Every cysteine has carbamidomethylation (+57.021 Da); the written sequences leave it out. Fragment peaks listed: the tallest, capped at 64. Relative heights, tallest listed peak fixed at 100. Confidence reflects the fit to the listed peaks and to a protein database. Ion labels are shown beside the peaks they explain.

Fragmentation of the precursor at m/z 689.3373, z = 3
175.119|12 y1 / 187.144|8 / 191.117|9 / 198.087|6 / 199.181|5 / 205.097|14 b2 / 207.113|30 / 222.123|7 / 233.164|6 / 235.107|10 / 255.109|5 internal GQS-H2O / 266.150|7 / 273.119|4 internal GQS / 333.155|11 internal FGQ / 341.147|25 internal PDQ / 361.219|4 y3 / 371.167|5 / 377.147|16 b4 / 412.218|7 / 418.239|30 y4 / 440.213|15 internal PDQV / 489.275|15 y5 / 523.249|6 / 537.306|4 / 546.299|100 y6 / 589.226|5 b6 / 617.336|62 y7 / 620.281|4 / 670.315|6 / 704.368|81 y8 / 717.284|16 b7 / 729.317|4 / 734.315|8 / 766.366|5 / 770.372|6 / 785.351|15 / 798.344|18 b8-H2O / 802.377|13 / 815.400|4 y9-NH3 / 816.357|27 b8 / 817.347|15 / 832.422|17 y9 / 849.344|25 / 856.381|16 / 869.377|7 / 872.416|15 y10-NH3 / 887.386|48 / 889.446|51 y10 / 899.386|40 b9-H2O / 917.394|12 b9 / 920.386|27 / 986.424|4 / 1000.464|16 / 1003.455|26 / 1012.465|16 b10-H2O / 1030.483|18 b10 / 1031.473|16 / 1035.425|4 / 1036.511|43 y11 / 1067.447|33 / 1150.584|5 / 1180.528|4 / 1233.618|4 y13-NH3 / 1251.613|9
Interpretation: FGGDPDQVTIFGQSAGAGSVR [99%]
Chemical formula: C89H136N26O31
Monoisotopic mass: 2064.9865 Da
Bond coverage: 16 of 20
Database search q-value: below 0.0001
Source protein: Carboxylesterase type B domain-containing protein (SMACR_06703, A0A8S8ZV89)

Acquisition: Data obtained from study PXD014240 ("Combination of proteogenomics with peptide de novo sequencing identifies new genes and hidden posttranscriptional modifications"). This one is from Sordaria macrospora. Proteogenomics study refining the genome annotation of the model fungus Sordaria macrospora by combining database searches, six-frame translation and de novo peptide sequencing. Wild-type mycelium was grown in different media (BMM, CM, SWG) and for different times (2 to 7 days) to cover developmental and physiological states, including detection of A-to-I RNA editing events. Conditions of this sample: strain: R19027 (wild type); genotype: wild type; genome: PRJNA391581; material: mycelium; time: 7 days; medium: BMM liquid medium; method: trypsin digestion, pH 8. Proteins were digested with trypsin.